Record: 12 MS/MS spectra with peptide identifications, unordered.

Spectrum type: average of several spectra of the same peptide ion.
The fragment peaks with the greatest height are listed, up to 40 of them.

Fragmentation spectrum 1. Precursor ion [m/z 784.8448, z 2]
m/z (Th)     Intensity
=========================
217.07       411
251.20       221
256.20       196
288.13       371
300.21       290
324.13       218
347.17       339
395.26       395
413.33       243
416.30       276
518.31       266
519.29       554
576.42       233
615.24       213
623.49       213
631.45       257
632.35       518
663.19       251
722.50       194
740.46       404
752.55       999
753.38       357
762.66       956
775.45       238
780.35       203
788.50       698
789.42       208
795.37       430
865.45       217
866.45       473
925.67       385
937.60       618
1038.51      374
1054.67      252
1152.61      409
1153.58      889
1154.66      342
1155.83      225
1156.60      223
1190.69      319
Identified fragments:
m/z 347.17: y3
m/z 519.29: y5
m/z 632.35: y6
m/z 795.37: y7
m/z 866.45: y8
m/z 937.60: y9
m/z 1038.51: y10
m/z 1153.58: y11
m/z 217.07: b2
m/z 288.13: b3
m/z 416.30: b4
m/z 615.24: b6-NH3
m/z 1154.66: y11 isotope
Call: TDAQN(+0.98)TAAYIGN(+0.98)GDR
Reliability: near certain
PTMs: deamidation on N5 and deamidation on N12 | Explained intensity: 39% | Residues whose order the peaks leave open: T1-D2, G11-N12, G13-R15

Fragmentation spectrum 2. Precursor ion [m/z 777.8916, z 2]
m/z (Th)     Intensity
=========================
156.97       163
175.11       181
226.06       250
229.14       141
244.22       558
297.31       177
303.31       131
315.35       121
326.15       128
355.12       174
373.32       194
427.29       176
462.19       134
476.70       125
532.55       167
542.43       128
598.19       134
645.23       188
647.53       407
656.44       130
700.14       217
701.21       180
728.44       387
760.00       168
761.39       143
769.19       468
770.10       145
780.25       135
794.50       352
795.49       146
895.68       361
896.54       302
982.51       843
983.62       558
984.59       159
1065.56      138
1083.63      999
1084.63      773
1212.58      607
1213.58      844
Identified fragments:
m/z 175.11: y1
m/z 303.31: y2
m/z 532.55: y4
m/z 647.53: y5
m/z 794.50: y6
m/z 895.68: y7
m/z 982.51: y8
m/z 1083.63: y9
m/z 542.43: y9++
m/z 1212.58: y10
m/z 656.44: y11++
m/z 700.14: y12++
m/z 728.44: y13++
m/z 244.22: b3
m/z 761.39: b8
m/z 1065.56: y9-H2O
m/z 226.06: b3-H2O
m/z 315.35: a4
m/z 769.19: p-H2O++
m/z 795.49: y6 isotope
m/z 983.62: y8 isotope
m/z 1084.63: y9 isotope
Call: VGSVETSTFDTQKR
Reliability: near certain
PTMs: none | Explained intensity: 69% | Residues whose order the peaks leave open: T11-Q12

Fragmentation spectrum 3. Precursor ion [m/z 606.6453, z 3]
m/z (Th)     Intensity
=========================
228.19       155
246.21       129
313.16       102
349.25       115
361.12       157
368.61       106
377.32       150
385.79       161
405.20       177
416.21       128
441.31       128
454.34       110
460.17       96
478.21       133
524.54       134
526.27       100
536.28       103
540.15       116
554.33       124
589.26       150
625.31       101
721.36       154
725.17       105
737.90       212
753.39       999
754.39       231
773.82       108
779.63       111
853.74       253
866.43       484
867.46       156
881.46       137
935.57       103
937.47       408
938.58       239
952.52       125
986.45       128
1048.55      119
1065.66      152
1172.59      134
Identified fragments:
m/z 349.25: y3
m/z 478.21: y4
m/z 866.43: y7
m/z 937.47: y8
m/z 228.19: b2
m/z 554.33: b5
m/z 625.31: b6
m/z 313.16: b6++
m/z 881.46: b8
m/z 441.31: b8++
m/z 952.52: b9
m/z 589.26: y5-NH3
m/z 536.28: b5-H2O
m/z 526.27: a5
m/z 377.32: b7++ or y6++
m/z 460.17: y4-H2O or y8-H2O++
m/z 524.54: b10-H2O++ or y9-H2O++
m/z 753.39: y6 or b7
m/z 1048.55: y9-NH3 or b10-NH3
m/z 1065.66: b10 or y9
m/z 867.46: y7 isotope
m/z 938.58: y8 isotope
Call: VKNPDAQQAIFQEMAK
Reliability: near certain
PTMs: none | Explained intensity: 63% | Residues whose order the peaks leave open: V1-K2, N3-D5, I10-Q12, M14-K16

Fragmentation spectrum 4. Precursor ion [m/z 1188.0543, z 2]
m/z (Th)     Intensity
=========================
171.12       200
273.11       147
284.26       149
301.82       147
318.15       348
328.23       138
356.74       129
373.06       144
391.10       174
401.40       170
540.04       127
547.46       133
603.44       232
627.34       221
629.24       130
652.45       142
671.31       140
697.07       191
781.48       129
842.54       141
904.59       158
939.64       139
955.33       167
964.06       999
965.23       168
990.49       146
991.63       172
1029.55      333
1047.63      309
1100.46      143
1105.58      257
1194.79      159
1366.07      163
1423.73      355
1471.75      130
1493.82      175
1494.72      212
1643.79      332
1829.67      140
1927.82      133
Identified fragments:
m/z 391.10: y3
m/z 603.44: y5
m/z 1047.63: y9
m/z 1194.79: y10
m/z 1471.75: y12
m/z 1643.79: y14
m/z 1829.67: y15
m/z 964.06: y16++
m/z 1029.55: y17++
m/z 171.12: b2
m/z 318.15: b3
m/z 904.59: b8
Call: VAFMPWN(+0.98)GYNFEDSILVSER
Reliability: very likely
PTMs: deamidation on N7 | Explained intensity: 43% | Residues whose order the peaks leave open: V1-A2, N7-G8, Y9-N10, E12-I15, L16-V17, S18-R20

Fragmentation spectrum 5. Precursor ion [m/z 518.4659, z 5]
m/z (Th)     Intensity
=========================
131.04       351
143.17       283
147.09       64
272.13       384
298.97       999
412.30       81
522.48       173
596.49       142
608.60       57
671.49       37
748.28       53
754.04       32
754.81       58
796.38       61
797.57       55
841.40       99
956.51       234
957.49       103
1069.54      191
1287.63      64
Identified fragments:
m/z 272.13: y2
m/z 522.48: y4
m/z 841.40: y7
m/z 956.51: y8
m/z 1069.54: y9
m/z 608.60: y10++
m/z 1287.63: y11
m/z 754.04: y20+++
m/z 412.30: y7-H2O++
m/z 596.49: b18-H2O+++
m/z 131.04: a2
m/z 957.49: y8 isotope
Call: SAVASEVAHQLHAAFLDGDFLHPR
Reliability: very likely
PTMs: none | Explained intensity: 54% | Residues whose order the peaks leave open: S1-A4, S5-A13, G18-F20, L21-H22, P23-R24

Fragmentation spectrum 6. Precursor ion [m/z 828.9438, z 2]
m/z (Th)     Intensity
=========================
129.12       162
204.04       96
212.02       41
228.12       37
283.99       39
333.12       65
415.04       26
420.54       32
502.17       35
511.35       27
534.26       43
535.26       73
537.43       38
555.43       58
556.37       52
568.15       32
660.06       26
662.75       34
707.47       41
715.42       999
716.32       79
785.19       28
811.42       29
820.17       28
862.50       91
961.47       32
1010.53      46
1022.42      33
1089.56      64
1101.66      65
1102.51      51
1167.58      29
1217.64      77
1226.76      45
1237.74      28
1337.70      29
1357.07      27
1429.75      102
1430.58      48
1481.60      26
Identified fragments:
m/z 204.04: y2
m/z 333.12: y3
m/z 535.26: y5
m/z 862.50: y8
m/z 961.47: y9
m/z 1089.56: y10
m/z 1217.64: y11
m/z 1429.75: y13
m/z 715.42: y13++
m/z 228.12: b2
m/z 568.15: b5
m/z 1237.74: b11
m/z 129.12: y1-H2O
m/z 820.17: p-H2O++
m/z 1430.58: y13 isotope
Call: VKPN(+0.98)QQVTIIDSEGK
Reliability: near certain
PTMs: deamidation on N4 | Explained intensity: 66% | Residues whose order the peaks leave open: V1-K2, P3-N4, T8-I10, G14-K15

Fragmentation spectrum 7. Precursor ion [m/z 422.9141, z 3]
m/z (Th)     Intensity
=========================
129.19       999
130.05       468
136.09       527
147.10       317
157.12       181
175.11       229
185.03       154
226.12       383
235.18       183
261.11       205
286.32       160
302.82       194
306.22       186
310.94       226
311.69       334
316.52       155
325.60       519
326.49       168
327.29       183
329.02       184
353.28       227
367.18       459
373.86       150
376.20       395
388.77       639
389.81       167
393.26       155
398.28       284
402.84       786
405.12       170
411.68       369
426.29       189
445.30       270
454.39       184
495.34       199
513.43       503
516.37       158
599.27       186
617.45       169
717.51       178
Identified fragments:
m/z 147.10: y1
m/z 261.11: y2
m/z 445.30: y4
m/z 516.37: y5
m/z 617.45: y6
m/z 136.09: b2++
m/z 327.29: b3
m/z 426.29: b4
m/z 513.43: b5
m/z 325.60: b6++
m/z 376.20: b7++
m/z 411.68: b8++
m/z 367.18: b7-H2O++
m/z 402.84: b8-H2O++
m/z 398.28: a4
m/z 129.19: a1 or y1-H2O
Call: RLGVSHTAIANK
Reliability: near certain
PTMs: none | Explained intensity: 54% | Residues whose order the peaks leave open: R1-L2, I9-A10

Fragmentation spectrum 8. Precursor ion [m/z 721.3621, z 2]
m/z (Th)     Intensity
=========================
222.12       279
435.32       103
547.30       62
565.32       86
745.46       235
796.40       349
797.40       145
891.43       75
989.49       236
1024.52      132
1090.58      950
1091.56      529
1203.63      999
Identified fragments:
m/z 745.46: y7
m/z 989.49: y9
m/z 1090.58: y10
m/z 1203.63: y11
m/z 796.40: b7
m/z 1024.52: b9
m/z 222.12: b2-NH3
m/z 435.32: b4-H2O
m/z 565.32: b5-NH3
m/z 891.43: b8-H2O
m/z 797.40: b7 isotope
m/z 1091.56: y10 isotope
Call: THLTEDVIN(+0.98)AAEK
Reliability: near certain
PTMs: deamidation on N9 | Explained intensity: 99% | Residues whose order the peaks leave open: T1-H2, E5-D6, I8-N9, A10-K13

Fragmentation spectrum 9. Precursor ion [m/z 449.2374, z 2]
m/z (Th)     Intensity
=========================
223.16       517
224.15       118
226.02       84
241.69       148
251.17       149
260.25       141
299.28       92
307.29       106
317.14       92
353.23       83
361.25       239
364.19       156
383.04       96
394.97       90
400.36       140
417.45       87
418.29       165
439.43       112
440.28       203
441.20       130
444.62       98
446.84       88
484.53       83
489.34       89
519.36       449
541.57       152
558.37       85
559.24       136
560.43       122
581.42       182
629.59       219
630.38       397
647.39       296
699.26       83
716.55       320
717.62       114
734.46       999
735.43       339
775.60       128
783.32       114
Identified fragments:
m/z 260.25: y2
m/z 361.25: y3
m/z 418.29: y4
m/z 519.36: y5
m/z 647.39: y6
m/z 734.46: y7
m/z 251.17: b2
m/z 630.38: y6-NH3
m/z 223.16: a2
m/z 440.28: p-H2O++
m/z 735.43: y7 isotope
Call: YSQTGTLK
Reliability: near certain
PTMs: none | Explained intensity: 52% | Residues whose order the peaks leave open: L7-K8

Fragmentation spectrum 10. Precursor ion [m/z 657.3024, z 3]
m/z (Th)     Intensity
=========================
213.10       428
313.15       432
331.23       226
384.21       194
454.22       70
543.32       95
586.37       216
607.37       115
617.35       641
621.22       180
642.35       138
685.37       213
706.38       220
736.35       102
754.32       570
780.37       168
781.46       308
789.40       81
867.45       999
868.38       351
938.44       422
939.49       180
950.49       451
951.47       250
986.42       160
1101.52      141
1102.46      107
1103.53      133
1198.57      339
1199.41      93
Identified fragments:
m/z 213.10: y2
m/z 617.35: y5
m/z 780.37: y6
m/z 867.45: y7
m/z 938.44: y8
m/z 1101.52: y9
m/z 1198.57: y10
m/z 685.37: b7
m/z 1103.53: b11
m/z 754.32: b8-H2O
m/z 543.32: b11-H2O++
m/z 586.37: a6
m/z 868.38: y7 isotope
m/z 939.49: y8 isotope
m/z 1102.46: y9 isotope
m/z 1199.41: y10 isotope
Call: SVDPNTASPYASYLQYGH
Reliability: very likely
PTMs: none | Explained intensity: 63% | Residues whose order the peaks leave open: S1-A7, L14-Y16, G17-H18

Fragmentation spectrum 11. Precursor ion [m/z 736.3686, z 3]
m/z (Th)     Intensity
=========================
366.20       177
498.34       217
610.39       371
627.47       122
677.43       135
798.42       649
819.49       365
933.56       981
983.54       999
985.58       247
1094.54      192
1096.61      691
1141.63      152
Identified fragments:
m/z 798.42: y7
m/z 983.54: y9
m/z 819.49: b7
m/z 933.56: b9
m/z 1096.61: b10
m/z 1094.54: y10-NH3
Call: VMIHQPLGGYQGQATDIEIH
Reliability: very likely
PTMs: none | Explained intensity: 73% | Residues whose order the peaks leave open: V1-L7, G12-Q13, A14-H20

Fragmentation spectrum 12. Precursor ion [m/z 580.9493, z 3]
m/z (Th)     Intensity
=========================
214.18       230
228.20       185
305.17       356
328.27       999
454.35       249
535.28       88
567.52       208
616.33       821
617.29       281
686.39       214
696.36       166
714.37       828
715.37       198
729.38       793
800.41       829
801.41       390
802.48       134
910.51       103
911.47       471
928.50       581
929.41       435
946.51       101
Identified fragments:
m/z 616.33: y5
m/z 729.38: y6
m/z 800.41: y7
m/z 928.50: y8
m/z 305.17: b3
m/z 714.37: b8
m/z 910.51: y8-H2O
m/z 696.36: b8-H2O
m/z 686.39: a8
m/z 617.29: y5 isotope
m/z 715.37: b8 isotope
m/z 801.41: y7 isotope
m/z 929.41: y8 isotope
Call: SC(+57.02)GLPAGAVQAIDNPDR
Reliability: very likely
PTMs: carbamidomethylation on C2 | Explained intensity: 69% | Residues whose order the peaks leave open: S1-G3, L4-A8, D13-R17

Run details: Sample species: Escherichia coli. MS/MS fragmentation: HCD. Fragment m/z values are accurate only to about 0.5.